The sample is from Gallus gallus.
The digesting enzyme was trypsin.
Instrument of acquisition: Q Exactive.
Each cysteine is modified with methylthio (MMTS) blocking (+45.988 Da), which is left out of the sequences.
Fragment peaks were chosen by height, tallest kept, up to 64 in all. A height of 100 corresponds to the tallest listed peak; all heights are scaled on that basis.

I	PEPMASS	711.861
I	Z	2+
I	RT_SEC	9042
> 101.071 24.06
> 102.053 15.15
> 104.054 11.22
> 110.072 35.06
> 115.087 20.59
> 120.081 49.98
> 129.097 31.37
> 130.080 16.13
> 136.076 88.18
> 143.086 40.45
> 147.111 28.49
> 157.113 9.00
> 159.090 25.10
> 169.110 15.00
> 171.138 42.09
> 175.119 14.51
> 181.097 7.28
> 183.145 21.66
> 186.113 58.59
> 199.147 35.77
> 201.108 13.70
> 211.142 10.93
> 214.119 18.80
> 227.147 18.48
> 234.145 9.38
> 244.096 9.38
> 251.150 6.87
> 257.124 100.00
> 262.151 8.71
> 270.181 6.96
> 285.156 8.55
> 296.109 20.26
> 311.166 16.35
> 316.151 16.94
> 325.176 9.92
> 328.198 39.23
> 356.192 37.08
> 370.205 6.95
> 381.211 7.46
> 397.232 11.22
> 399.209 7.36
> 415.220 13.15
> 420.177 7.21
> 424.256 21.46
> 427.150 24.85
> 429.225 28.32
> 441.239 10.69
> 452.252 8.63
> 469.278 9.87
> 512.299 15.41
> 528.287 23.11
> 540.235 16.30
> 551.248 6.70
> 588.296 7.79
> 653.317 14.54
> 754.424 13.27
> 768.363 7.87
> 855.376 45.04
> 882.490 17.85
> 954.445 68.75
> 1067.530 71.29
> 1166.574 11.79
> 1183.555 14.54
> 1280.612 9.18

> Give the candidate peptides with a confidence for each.
AANVLVSDLLMCK
Estimated probability: 0.99
Close rivals: none close

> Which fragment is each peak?
104.054 M immonium, 115.087 a2, 147.111 y1, 257.124 b3, 285.156 internal-ANV, 296.109 y2, 316.151 internal-SDL, 328.198 a4, 356.192 b4, 415.220 internal-LVSD, 427.150 y3, 452.252 b5-NH3, 469.278 b5, 540.235 y4, 653.317 y5, 855.376 y7, 954.445 y8, 1067.530 y9

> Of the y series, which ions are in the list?
y1, y2, y3, y4, y5, y7, y8 and y9.

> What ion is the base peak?
The identity of the m/z 257.124 peak is b3: the first 3 residues (AAN), charge 1+.

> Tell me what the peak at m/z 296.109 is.
The annotation at m/z 296.109 is y2, which stands for the last 2 residues (CK), charge 1+.

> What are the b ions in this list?
b3, b4 and b5.